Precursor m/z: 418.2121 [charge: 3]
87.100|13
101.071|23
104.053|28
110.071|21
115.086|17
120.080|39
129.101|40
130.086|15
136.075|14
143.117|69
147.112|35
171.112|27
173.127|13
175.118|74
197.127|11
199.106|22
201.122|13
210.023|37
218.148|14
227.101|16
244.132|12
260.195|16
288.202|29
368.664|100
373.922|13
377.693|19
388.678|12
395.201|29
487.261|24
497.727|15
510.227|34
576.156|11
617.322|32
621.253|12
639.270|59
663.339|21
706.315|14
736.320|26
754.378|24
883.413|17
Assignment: VAAQEHAEEIR
Est. probability: 0.99
Close rivals: n/a
Mods: none
Formula: C52H85N17O19
Monoisotopic mass: 1251.6208 Da
Intensity explained: 33%
Source protein: tRNA (guanine-N(1)-)-methyltransferase (trmD, A0A0K2GH73)
Taxon: Nitrospira moscoviensis
Measured neutral mass: 1251.614 Da
Fragment ions:
87.100|13 "?"
101.071|23 "immonium Q"
104.053|28 "?"
110.071|21 "immonium H"
115.086|17 "?"
120.080|39 "?"
129.101|40 "?"
130.086|15 "?"
136.075|14 "?"
143.117|69 "a2"
147.112|35 "?"
171.112|27 "b2"
173.127|13 "?"
175.118|74 "y1"
197.127|11 "?"
199.106|22 "?"
201.122|13 "?"
210.023|37 "?"
218.148|14 "?"
227.101|16 "?"
244.132|12 "?"
260.195|16 "?"
288.202|29 "y2"
368.664|100 "?"
373.922|13 "?"
377.693|19 "y6^2+"
388.678|12 "?"
395.201|29 "?"
487.261|24 "?"
497.727|15 "y8-NH3^2+"
510.227|34 "?"
576.156|11 "?"
617.322|32 "y5"
621.253|12 "?"
639.270|59 "?"
663.339|21 "?"
706.315|14 "?"
736.320|26 "?"
754.378|24 "y6"
883.413|17 "y7"
Likely also present: VPEDGYR [z=2] - b2 197.127, y3 395.201, y4 510.227, y5 639.270, y6 736.320

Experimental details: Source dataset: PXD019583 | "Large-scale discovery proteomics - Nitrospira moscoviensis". Species of origin: Nitrospira moscoviensis. Experimental condition: run type: fraction series; strain: M-1; genome: NZ_CP011801.1; material: cells; medium: NOB mineral salts medium with nitrite; setting: membrane bioreactor, steady state; extract: soluble protein fraction, high pH reversed-phase fractionated; fraction: high pH fraction 1. Cleavage enzyme: trypsin. Tandem mass spectra were obtained on Q Exactive.